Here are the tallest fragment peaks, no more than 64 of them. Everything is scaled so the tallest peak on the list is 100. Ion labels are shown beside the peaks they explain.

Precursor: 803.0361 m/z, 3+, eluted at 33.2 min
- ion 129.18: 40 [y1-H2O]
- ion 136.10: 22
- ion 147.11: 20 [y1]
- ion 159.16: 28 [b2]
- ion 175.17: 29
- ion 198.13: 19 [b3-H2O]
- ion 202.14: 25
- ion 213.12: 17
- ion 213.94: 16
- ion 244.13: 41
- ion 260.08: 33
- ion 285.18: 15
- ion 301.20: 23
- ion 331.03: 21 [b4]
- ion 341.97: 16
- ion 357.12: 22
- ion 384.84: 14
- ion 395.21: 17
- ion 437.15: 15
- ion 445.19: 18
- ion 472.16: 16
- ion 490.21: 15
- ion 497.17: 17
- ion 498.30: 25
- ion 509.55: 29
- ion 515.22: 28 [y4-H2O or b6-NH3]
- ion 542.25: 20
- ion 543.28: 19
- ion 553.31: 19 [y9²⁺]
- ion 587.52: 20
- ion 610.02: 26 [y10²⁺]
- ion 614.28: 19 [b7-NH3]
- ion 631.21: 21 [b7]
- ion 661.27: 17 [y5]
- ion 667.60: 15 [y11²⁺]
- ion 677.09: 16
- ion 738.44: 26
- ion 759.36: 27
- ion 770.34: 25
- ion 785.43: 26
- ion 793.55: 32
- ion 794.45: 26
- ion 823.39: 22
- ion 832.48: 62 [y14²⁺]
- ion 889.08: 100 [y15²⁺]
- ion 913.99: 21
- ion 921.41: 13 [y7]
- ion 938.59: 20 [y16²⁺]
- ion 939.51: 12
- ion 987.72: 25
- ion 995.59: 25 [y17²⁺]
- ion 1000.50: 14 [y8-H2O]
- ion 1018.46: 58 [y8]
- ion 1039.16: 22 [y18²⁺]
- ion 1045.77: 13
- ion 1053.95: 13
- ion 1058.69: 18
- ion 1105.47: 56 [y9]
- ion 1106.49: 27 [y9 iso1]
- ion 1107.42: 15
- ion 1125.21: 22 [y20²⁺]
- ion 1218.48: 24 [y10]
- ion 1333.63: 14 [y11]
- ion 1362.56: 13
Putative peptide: ASGDSNVIENSDISPEMKEQEK
Certainty: very strong
Mods: none
Chemical formula: C97H159N27O42S
Theoretical neutral mass: 2406.0857 Da
Explained intensity: 47%
Measured neutral mass: 2406.086 Da
Residues the ladder does not order: A1-S2, G3-D4, E9-S11, E16-M17, K18-E21

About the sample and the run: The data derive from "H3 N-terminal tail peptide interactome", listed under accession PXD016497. The biological material was derived from Xenopus laevis. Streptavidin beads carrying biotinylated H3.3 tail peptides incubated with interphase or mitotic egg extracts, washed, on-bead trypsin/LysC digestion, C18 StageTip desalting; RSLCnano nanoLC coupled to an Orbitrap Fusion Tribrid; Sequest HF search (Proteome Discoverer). Sample details: material: egg extract; extract: biotinylated H3.3 N-terminal tail peptide pull-down, streptavidin beads. Proteins were proteolysed with trypsin. Fragmentation = HCD. Expect fragment mass errors of up to 0.5 m/z.